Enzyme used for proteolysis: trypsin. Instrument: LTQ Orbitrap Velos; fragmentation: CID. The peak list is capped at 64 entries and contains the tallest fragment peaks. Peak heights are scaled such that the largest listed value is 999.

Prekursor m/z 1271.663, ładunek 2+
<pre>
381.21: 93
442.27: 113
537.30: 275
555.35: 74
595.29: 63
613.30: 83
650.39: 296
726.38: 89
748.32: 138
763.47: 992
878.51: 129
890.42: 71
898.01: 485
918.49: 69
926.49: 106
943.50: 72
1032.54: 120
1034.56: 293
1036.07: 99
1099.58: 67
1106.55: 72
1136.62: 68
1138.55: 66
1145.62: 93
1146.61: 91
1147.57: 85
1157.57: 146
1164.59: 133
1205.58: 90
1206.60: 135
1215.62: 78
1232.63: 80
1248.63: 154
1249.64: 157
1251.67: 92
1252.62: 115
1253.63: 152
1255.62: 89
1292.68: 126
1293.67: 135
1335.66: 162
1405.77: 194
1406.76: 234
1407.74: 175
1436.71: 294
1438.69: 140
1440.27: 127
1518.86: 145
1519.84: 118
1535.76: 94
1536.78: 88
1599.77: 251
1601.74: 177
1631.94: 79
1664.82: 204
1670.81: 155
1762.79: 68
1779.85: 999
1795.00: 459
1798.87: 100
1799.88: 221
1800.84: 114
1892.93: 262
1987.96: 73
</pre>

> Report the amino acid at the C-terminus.
K = lysine.

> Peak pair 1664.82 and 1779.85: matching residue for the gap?
The interval measures 115.03 and matches aspartate (D), residue mass 115.03.

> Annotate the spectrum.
[(381.21, "y3"), (537.30, "y5"), (650.39, "y6"), (763.47, "y7"), (878.51, "y8"), (1292.68, "y11"), (1405.77, "y12"), (1518.86, "y13"), (1631.94, "y14"), (1795.00, "y15"), (898.01, "y15^2"), (1034.56, "y18^2"), (1164.59, "y20^2"), (748.32, "b7"), (1535.76, "b13"), (1664.82, "b14"), (1779.85, "b15"), (890.42, "b15^2"), (1892.93, "b16"), (1206.60, "y21-NH3^2"), (1232.63, "b11-H2O")]

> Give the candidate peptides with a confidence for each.
ITMEGTDYLILREEDILGVFSK, 99%

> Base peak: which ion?
The ion observed at m/z 1779.85 is b15. It represents the first 15 residues (ITMEGTDYLILREED), charge 1+.

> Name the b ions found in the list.
b7, b13, b14, b15 and b16.

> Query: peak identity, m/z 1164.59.
m/z 1164.59 corresponds to y20^2, i.e. the last 20 residues (MEGTDYLILREEDILGVFSK), charge 2+.